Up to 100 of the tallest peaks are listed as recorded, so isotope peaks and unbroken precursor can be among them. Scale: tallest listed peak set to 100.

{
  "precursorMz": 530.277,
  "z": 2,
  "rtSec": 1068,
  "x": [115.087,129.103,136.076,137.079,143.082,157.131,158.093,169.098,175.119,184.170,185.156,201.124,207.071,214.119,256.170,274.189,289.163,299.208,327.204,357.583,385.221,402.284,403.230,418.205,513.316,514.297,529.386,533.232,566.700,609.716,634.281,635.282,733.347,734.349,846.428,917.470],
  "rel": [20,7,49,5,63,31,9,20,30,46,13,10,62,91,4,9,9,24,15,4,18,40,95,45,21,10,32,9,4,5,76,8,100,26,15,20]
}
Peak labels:
- y(1)+, 175.119
- y(3)+, 289.163
- y(4)+, 418.205
- y(5)+, 533.232
- y(6)+, 634.281
- y(7)+, 733.347
- y(8)+, 846.428
- y(9)+, 917.470
- b(2)+, 143.082
- b(3)+, 214.119
- b(4)+, 327.204
- y(1)-NH3+, 158.093
- a(2)+, 115.087
- a(4)+, 299.208
- int(VT), 201.124
- y(6)+ M+1, 635.282
- y(7)+ M+1, 734.349
First choice: AAAIVTDEGGR
Probability: 99%
Mods: none; Theoretical neutral mass: 1058.5356 Da; Protein: Phosphoenolpyruvate synthase (ppsA, P42850); Species: Pyrococcus furiosus; Measured neutral mass: 1058.539 Da; Residues whose order the peaks leave open: none

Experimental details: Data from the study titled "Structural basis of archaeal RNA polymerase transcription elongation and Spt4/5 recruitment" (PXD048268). Organism of origin: Pyrococcus furiosus. Sample conditions: material: His-tag affinity eluate from cell lysate; genotype: His-tagged rpoD (RNA polymerase subunit D); treatment: pulldown bait: His-tagged RNA polymerase; time: 12 hours growth; medium: half-strength SME with yeast extract, peptone, pyruvate; setting: 95 °C, anaerobic. Protease: trypsin. These spectra were measured on Q Exactive HF.